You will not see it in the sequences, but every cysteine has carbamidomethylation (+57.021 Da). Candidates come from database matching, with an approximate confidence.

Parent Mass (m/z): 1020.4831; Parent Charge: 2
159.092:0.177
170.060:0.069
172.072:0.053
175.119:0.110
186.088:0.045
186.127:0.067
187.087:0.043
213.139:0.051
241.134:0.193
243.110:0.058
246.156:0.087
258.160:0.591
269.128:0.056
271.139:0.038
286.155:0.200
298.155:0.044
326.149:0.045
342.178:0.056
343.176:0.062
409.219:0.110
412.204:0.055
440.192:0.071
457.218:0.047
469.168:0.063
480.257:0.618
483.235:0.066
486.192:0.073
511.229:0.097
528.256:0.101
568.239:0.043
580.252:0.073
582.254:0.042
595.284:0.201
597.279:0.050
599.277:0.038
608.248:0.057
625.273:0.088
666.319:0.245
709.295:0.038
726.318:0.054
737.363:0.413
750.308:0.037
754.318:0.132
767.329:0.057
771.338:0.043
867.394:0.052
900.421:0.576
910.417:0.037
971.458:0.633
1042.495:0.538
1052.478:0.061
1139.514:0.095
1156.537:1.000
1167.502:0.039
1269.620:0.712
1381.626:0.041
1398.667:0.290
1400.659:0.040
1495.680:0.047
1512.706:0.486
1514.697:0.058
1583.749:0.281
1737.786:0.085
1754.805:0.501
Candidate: WVGNANELNAAYAADAYAR (0.99)
Mods: none | Molecular formula: C90H130N26O29 | Theoretical neutral mass: 2038.9497 Da | Mass error: +1.0 ppm | Measured neutral mass: 2038.952 Da
Fragment matches: {"175.12": "y1", "246.16": "y2", "409.22": "y3", "480.26": "y4", "595.28": "y5", "666.32": "y6", "737.36": "y7", "900.42": "y8", "971.46": "y9", "1042.50": "y10", "1156.54": "y11", "1269.62": "y12", "1398.67": "y13", "1512.71": "y14", "1583.75": "y15", "1754.81": "y17", "286.16": "b2", "343.18": "b3", "457.22": "b4", "528.26": "b5", "771.34": "b7", "1139.51": "y11-NH3", "1381.63": "y13-NH3", "1495.68": "y14-NH3", "1737.79": "y17-NH3", "440.19": "b4-NH3", "511.23": "b5-NH3", "625.27": "b6-NH3", "754.32": "b7-NH3", "867.39": "b8-NH3", "1052.48": "b10-NH3", "258.16": "a2", "172.07": "int GN", "186.09": "int NA", "243.11": "int GNA", "271.14": "int VGN", "342.18": "int VGNA", "159.09": "imm W"}

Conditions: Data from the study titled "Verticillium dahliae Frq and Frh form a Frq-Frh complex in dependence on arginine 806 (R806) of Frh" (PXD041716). The sample analysed here came from Verticillium dahliae JR2. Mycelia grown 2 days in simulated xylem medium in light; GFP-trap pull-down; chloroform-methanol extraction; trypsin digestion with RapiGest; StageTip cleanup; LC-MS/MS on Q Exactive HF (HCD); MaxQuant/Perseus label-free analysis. Sample details: strain: JR2; material: mycelium; medium: simulated xylem medium; time: 2 days; extract: GFP pull-down eluate. Peptides were generated by digestion with trypsin. The experiment used Q Exactive HF as its mass spectrometer. These are deconvoluted peaks, so an ion of higher charge, the precursor included, can appear at its 1+ m/z.